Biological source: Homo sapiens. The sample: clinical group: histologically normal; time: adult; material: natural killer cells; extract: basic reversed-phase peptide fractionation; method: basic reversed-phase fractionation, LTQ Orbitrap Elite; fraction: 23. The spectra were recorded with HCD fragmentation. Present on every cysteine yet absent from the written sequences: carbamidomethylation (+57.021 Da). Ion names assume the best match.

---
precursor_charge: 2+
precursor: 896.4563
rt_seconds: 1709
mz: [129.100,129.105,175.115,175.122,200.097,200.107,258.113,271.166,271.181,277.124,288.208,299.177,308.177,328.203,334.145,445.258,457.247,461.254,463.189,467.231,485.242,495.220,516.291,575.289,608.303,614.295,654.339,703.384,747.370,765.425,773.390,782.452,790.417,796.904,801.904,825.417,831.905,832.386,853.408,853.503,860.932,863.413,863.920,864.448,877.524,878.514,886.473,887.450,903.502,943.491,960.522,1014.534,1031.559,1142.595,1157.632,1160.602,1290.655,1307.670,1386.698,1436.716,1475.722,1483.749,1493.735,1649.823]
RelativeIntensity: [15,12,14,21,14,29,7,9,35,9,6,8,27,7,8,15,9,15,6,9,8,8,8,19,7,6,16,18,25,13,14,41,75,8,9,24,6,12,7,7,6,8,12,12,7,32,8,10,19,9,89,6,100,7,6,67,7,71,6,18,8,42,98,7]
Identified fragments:
- y5, 575.29
- b7-H2O, 614.30
- y12++, 654.34
- y6, 703.38
- y14++, 747.37
- y7-NH3, 773.39
- y7, 790.42
- y15++, 796.90
- y16++, 825.42
- b9, 832.39
- y17++, 860.93
- y8-NH3, 886.47
- p-H2O++, 887.45
- y8, 903.50
- y9-NH3, 943.49
- y9, 960.52
- y10-NH3, 1014.53
- y10, 1031.56
- y11-H2O, 1142.60
- y11, 1160.60
- y12-NH3, 1290.66
- y12, 1307.67
- y13, 1436.72
- y14-H2O, 1475.72
- y14, 1493.74
- y16, 1649.82
Leading candidate: AAGVGEFEAGISKNGQTR
P(correct): 99%
PTMs: none
Molecular formula: C75H122N24O27
Monoisotopic mass: 1790.8911 Da
Mass error: +3.9 ppm
Share of listed intensity explained: 59%
Bonds covered: 13 of 17